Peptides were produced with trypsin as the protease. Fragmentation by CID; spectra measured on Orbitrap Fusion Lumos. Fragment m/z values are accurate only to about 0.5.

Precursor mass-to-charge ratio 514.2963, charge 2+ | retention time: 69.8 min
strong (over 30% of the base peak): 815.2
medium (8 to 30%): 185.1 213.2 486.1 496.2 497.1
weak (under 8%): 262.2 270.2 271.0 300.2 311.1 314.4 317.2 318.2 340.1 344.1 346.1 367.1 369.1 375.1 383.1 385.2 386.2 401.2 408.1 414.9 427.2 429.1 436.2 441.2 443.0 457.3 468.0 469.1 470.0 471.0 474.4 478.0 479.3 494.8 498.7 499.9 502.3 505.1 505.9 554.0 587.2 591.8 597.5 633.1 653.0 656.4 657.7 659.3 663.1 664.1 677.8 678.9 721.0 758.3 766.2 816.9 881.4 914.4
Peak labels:
| m/z | ion |
|---|---|
| 185.1 | a2 |
| 213.2 | b2 |
| 375.1 | y3 |
| 408.1 | y6^2+ |
| 441.2 | b3 |
| 474.4 | y4 |
| 505.1 | prec-H2O^2+ |
| 587.2 | y5 |
| 766.2 | b6 |
| 815.2 | y6 |
| 881.4 | b7 |
| 914.4 | y7 |
First choice: IVC(nem)LVLDK
Est. probability: 99%
PTMs: N-ethylmaleimide on C3; Calculated monoisotopic mass: 1026.5784 Da; Mass error: -0.3 ppm; Explained intensity: 56%; Bond coverage: 7 of 7; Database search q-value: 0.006; Source protein: Calcium-activated chloride channel regulator 1 (Clca1, Q9D7Z6); Protein positions: 307-314; Species: Mus musculus; Precursor neutral mass: 1026.578 Da